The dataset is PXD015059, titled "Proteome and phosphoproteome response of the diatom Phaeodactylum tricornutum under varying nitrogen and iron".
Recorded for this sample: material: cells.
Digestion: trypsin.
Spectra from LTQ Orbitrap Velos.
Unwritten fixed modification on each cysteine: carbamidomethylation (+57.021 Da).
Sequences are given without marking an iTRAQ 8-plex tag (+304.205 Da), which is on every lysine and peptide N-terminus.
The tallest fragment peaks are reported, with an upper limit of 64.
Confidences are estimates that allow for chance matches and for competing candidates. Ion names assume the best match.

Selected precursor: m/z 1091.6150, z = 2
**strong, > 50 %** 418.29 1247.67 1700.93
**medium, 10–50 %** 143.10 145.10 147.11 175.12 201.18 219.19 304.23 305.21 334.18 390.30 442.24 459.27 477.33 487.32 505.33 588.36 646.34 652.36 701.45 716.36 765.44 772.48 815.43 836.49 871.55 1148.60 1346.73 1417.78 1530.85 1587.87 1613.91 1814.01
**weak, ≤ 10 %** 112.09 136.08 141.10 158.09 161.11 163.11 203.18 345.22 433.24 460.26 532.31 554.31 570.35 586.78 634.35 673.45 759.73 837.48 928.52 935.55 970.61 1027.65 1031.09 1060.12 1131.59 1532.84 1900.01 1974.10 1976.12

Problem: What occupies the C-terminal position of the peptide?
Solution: It is arginine (R).

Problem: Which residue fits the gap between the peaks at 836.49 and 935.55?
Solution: Taking the difference yields 99.06, in agreement with valine (V), residue mass 99.07.

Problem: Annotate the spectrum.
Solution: 175.12 (y1), 345.22 (y3), 459.27 (y4), 716.36 (y6), 815.43 (y7), 928.52 (y8), 1148.60 (y10), 1247.67 (y11), 1346.73 (y12), 1417.78 (y13), 1530.85 (y14), 418.29 (b1), 505.33 (b2), 652.36 (b3), 765.44 (b4), 836.49 (b5), 935.55 (b6), 158.09 (y1-NH3), 442.24 (y4-NH3), 1131.59 (y10-NH3), 1613.91 (y15-CH4SO), 1700.93 (y16-CH4SO), 487.32 (b2-H2O), 588.36 (b3-CH4SO), 634.35 (b3-H2O), 701.45 (b4-CH4SO), 772.48 (b5-CH4SO), 871.55 (b6-CH4SO), 1027.65 (b8-CH4SO), 390.30 (a1), 477.33 (a2), 334.18 (int. GYL), 433.24 (int. VGYL), 112.09 (imm R-NH3), 136.08 (imm Y), 305.21 (intact tag)

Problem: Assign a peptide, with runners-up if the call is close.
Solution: ISM(+15.99)LAVVGYLVQENGIR
Confidence: firm
Next best: none found

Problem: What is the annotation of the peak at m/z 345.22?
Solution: The peak at m/z 345.22 comes from y3, that is, the last 3 residues (GIR), charge 1+.